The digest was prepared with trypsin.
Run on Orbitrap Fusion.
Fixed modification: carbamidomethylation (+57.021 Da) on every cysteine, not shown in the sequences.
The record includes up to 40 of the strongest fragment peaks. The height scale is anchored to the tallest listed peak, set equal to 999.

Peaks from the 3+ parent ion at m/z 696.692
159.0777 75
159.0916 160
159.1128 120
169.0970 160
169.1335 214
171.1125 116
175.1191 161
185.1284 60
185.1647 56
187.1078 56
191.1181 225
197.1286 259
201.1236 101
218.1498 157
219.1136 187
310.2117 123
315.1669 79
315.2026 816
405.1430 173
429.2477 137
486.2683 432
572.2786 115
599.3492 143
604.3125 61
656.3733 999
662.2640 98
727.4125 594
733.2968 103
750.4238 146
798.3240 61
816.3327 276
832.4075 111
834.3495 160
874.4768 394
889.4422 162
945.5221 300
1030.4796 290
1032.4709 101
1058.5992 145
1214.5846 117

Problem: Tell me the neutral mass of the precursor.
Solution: 2087.054 Da, found by subtracting 1.00728 from the m/z and multiplying the difference by 3.

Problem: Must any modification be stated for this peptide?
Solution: Modifications to report: none.

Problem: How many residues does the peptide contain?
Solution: The peptide has 21 residues.

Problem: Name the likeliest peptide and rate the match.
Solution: TGMDWAATPVLAFAGIGNPAK (0.99)

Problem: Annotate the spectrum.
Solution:
b2	159.0777
imm W	159.0916
int(PA)	169.0970
int(PV-CO)	169.1335
int(GI)	171.1125
int(LA)	185.1284
int(AF-CO)	191.1181
int(PV)	197.1286
y2-NH3	201.1236
y2	218.1498
int(AF)	219.1136
int(PVL)	310.2117
y3	315.2026
b4	405.1430
y4	429.2477
y5	486.2683
y6	599.3492
y7	656.3733
b6	662.2640
y8	727.4125
b7	733.2968
b8-H2O	816.3327
b8	834.3495
y9	874.4768
y10	945.5221
b10	1030.4796
y11	1058.5992
b12	1214.5846

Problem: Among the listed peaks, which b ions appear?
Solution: b2, b4, b6, b7, b8, b10 and b12.

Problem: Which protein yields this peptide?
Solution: Tetraacyldisaccharide 4'-kinase (lpxK, Q5LMW7, Ruegeria pomeroyi), residues 225 to 245.

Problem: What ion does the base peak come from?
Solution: The ion y7 gives the peak at m/z 656.3733; it corresponds to the last 7 residues (GIGNPAK), charge 1+.